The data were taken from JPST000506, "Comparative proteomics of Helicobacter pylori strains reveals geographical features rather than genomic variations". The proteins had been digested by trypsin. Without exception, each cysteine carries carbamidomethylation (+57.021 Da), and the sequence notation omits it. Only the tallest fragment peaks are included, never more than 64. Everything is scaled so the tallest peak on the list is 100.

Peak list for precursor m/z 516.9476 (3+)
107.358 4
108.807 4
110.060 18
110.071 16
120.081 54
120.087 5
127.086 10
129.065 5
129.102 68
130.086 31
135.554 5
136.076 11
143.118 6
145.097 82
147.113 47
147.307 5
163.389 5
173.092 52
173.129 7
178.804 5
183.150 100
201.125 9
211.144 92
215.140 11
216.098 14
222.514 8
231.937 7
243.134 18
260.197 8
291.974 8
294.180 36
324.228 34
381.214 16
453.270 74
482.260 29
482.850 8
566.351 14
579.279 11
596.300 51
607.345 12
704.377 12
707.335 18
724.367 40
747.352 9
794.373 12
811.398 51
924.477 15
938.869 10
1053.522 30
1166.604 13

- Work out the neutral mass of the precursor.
  1547.821 Da, where the mass equals 3 times (m/z − 1.00728).

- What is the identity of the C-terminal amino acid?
  It is lysine (K).

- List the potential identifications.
  * ATPLLELSQNTSFK 0.99

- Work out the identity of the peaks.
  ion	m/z
immonium F	120.081
y1-18	129.102
y1-17	130.086
a2	145.097
y1	147.113
b2	173.092
internal LS-28	173.129
internal PL-28	183.150
internal LS	201.125
internal PL	211.144
internal LE-28	215.140
internal SQ	216.098
internal LE	243.134
y2	294.180
internal PLL	324.228
y3	381.214
internal PLLE	453.270
y4	482.260
internal PLLEL	566.351
y5-17	579.279
y5	596.300
b6-18	607.345
y6-17	707.335
y6	724.367
y7-17	794.373
y7	811.398
y8	924.477
y9	1053.522
y10	1166.604

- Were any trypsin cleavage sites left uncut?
  The peptide contains none.

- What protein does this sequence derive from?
  Alpha-(1,3)-fucosyltransferase (fucTa, Q9L8S4, Helicobacter pylori), residues 427 to 440; the same sequence is also encoded elsewhere (other genes: 5).